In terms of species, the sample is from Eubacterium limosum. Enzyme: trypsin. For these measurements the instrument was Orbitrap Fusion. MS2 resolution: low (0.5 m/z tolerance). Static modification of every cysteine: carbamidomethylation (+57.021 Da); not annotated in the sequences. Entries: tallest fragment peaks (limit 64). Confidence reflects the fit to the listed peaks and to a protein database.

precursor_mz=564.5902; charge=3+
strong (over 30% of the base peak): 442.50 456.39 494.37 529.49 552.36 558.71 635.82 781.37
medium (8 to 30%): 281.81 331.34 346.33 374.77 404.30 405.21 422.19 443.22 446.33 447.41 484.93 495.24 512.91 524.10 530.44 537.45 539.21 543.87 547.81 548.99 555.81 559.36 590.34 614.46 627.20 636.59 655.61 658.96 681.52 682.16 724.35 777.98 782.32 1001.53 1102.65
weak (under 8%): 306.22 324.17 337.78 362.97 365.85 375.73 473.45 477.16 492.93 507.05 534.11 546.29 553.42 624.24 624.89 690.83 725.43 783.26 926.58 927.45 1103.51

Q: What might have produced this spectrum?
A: HFHPATGYGYDDVGR
Probability correct: 0.99
Other possibilities: none

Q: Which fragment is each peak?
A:
  331.34 y3
  346.33 b6 2+
  362.97 y6 2+
  365.85 b7-H2O 2+
  374.77 b7 2+
  404.30 b3-H2O
  422.19 b3
  446.33 y4
  447.41 b8-H2O 2+
  456.39 b8 2+
  484.93 b9 2+
  558.71 precursor-H2O 3+
  590.34 b5
  635.82 y12 2+
  681.52 b12 2+
  724.35 y6
  725.43 y6 M+1
  777.98 y14 2+
  781.37 y7
  782.32 y7 M+1
  1001.53 y9
  1102.65 y10
  1103.51 y10 M+1